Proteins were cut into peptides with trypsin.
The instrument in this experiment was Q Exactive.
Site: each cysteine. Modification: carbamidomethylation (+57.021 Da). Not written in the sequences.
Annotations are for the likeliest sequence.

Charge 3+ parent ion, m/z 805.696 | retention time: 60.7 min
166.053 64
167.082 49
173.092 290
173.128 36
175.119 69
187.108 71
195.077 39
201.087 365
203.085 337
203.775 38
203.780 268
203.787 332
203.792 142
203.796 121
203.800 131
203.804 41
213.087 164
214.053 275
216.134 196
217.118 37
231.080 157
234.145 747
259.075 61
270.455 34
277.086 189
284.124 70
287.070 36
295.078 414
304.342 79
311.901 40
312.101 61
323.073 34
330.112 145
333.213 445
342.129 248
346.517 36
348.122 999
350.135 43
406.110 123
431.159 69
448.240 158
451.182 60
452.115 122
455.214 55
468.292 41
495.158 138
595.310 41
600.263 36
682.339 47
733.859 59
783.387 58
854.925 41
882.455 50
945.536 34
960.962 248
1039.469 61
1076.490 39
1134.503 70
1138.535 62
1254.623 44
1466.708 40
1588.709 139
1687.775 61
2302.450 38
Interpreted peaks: 234.145 y2 +SK, 333.213 y3 +V, 448.240 y4 +D, 595.310 y5 +F, 682.339 y6 +S, 783.387 y7 +T, 882.455 y8 +V, 1254.623 y11 +RSE, 1466.708 y13 +PD, 733.859 y13++, 854.925 y15++ +EL, 960.962 y17++ +PD, 201.087 b2 +AE, 348.122 b3 +M[Oxidation], 495.158 b4 +M[Oxidation], 216.134 y2-H2O, 217.118 y2-NH3, 284.124 b3-CH4SO, 330.112 b3-H2O, 431.159 b4-CH4SO, 173.092 a2, 187.108 internal VS, 213.087 internal PD, 259.075 internal EM[Oxidation]-H2O, 277.086 internal EM[Oxidation], 295.078 internal M[Oxidation]M[Oxidation], 342.129 internal PDE, 350.135 internal SFD, 451.182 internal TSFD, 455.214 internal PDEL
Top candidate: AEM[Oxidation]M[Oxidation]PDELPDRSEVTSFDVSK, 99%
Mods: oxidation on M3 and oxidation on M4; Monoisotopic mass: 2414.0618 Da; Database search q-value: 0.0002; Precursor neutral mass: 2414.066 Da